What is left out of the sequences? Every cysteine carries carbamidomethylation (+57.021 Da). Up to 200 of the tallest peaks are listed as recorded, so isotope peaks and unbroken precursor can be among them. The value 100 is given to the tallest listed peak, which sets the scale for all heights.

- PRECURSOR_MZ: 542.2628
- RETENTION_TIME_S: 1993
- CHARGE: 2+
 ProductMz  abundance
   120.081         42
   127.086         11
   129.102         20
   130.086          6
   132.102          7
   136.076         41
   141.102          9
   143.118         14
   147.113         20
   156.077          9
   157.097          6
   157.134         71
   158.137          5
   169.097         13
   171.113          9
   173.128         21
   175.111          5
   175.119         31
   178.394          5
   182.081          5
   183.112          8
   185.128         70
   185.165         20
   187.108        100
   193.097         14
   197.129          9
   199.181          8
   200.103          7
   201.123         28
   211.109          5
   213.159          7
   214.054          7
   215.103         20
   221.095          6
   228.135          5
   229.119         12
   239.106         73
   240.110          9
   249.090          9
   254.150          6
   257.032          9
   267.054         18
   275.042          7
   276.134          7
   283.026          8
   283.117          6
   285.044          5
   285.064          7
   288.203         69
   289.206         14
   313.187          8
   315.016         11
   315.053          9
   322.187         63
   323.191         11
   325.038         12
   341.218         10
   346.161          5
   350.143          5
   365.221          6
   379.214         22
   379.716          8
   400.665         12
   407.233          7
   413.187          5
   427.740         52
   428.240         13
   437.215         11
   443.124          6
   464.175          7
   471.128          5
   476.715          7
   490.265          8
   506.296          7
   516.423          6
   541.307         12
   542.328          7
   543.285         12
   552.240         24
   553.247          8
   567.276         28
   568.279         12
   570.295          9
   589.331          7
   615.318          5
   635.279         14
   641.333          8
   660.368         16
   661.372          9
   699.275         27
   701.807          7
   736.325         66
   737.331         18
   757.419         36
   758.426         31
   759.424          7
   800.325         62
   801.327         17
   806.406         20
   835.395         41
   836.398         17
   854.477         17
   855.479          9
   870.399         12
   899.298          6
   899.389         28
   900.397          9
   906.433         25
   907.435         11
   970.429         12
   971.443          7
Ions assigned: 175.12 y1, 322.19 y2, 437.22 y3, 552.24 y4, 699.28 y5, 350.14 y5^2+, 800.33 y6, 400.67 y6^2+, 899.39 y7, 970.43 y8, 185.13 b2, 635.28 y5-64, 736.33 y6-64, 835.40 y7-64, 906.43 y8-64, 476.72 y8-18^2+, 157.13 a2, 120.08 immonium F, 158.14 a2 M+1, 323.19 y2 M+1, 553.25 y4 M+1, 737.33 y6-64 M+1, 801.33 y6 M+1, 836.40 y7-64 M+1, 900.40 y7 M+1, 907.44 y8-64 M+1
Candidate: LAVTM[+15.9949]DDFR (prob. 99%)
Molecular formula: C46H74N12O16S; Precursor error: +4.1 ppm; Protein: Transitional endoplasmic reticulum ATPase (VCP, P55072); Position in protein: 445-453; Residues whose order the peaks leave open: none

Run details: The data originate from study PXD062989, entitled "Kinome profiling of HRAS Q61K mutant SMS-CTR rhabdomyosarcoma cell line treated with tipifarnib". Origin (species): Homo sapiens. For digestion, trypsin was used. Fragmentation by HCD; spectra measured on Q Exactive HF.